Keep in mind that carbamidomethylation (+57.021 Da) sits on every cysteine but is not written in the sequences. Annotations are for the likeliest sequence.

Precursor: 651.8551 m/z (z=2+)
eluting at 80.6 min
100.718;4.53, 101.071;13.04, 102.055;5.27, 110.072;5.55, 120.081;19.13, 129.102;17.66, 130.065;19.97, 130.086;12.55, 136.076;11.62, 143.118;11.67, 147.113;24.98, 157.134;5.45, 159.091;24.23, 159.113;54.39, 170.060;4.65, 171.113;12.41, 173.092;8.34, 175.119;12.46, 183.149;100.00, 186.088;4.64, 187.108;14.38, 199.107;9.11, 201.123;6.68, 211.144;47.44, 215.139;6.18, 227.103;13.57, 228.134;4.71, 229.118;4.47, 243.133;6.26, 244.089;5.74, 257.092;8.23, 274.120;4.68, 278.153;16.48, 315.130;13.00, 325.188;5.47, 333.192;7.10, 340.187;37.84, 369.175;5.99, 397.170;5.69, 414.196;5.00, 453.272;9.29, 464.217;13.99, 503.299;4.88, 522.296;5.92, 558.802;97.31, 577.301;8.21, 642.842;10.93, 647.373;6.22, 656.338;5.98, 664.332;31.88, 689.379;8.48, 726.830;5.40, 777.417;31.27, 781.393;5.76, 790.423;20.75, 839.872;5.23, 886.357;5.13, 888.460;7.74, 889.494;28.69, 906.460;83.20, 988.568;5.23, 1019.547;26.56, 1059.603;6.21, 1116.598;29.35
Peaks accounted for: 147.113: y1, 278.153: y2, 464.217: y4, 577.301: y5, 664.332: y6, 777.417: y7, 906.460: y8, 1019.547: y9, 1116.598: y10, 558.802: y10^2, 187.108: b2, 129.102: y1-H2O, 130.086: y1-NH3, 159.113: a2, 642.842: precursor-H2O^2, 143.118: IG-CO internal, 171.113: IG internal, 183.149: PI-CO internal, 201.123: IS internal, 211.144: PI internal, 215.139: IE-CO internal, 243.133: IE internal, 340.187: PIE internal, 453.272: PIEI internal, 102.055: E immonium
Peptide matches:
1) SVPIEISIGEMK - confident
Calculated monoisotopic mass: 1301.6901 Da
Precursor mass error: +4.3 ppm
Explained intensity: 67%
Bonds covered: 9 of 11
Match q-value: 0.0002

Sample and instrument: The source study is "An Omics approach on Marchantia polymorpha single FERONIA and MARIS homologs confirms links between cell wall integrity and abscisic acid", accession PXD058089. The biological material was derived from Marchantia polymorpha. Protease: trypsin. Instrument: Q Exactive Plus, HCD.